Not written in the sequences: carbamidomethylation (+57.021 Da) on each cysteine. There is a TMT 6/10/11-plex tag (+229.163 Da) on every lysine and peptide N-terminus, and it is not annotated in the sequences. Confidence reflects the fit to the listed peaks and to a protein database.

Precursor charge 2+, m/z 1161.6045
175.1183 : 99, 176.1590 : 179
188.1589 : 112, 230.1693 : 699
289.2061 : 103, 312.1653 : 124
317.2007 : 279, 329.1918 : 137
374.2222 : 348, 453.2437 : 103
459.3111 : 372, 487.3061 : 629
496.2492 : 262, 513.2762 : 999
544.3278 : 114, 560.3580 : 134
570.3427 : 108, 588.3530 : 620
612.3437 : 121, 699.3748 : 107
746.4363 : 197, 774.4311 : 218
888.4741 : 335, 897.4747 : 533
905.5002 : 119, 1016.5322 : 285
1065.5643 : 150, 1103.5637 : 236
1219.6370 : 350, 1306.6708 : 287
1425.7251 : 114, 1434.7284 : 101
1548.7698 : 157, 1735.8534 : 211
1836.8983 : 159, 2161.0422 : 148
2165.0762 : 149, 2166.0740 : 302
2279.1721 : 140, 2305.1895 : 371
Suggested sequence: SGLTWNQSGPPAPTSVPSGPR
Match confidence: very strong
Alternative assignments: none
Mods: only the fixed ones
Error: -1.0 ppm
Matched intensity: 79%
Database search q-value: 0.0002
From protein: Adenylyl cyclase-associated protein (NEMVEDRAFT_v1g161560, A7RQH5)
Protein positions: 199-219
Taxon: Nematostella vectensis
Residues whose order the peaks leave open: G9-P10, P11-A12, P13-T14, P17-S18, G19-P20
Peak labels: 175.1183 [y1], 329.1918 [y3], 513.2762 [y5], 612.3437 [y6], 699.3748 [y7], 897.4747 [y9], 1065.5643 [y11], 1219.6370 [y13], 1306.6708 [y14], 1434.7284 [y15], 1548.7698 [y16], 317.2007 [b1], 374.2222 [b2], 487.3061 [b3], 588.3530 [b4], 774.4311 [b5], 888.4741 [b6], 1016.5322 [b7], 1103.5637 [b8], 1425.7251 [b12], 312.1653 [y3-NH3], 496.2492 [y5-NH3], 570.3427 [b4-H2O], 289.2061 [a1], 459.3111 [a3], 560.3580 [a4], 746.4363 [a5], 230.1693 [cleaved tag]

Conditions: Species of origin: Nematostella vectensis. Conditions of this sample: material: decellularized mesoglea (extracellular matrix). Proteolysis was carried out with trypsin. Instrument of acquisition: Q Exactive.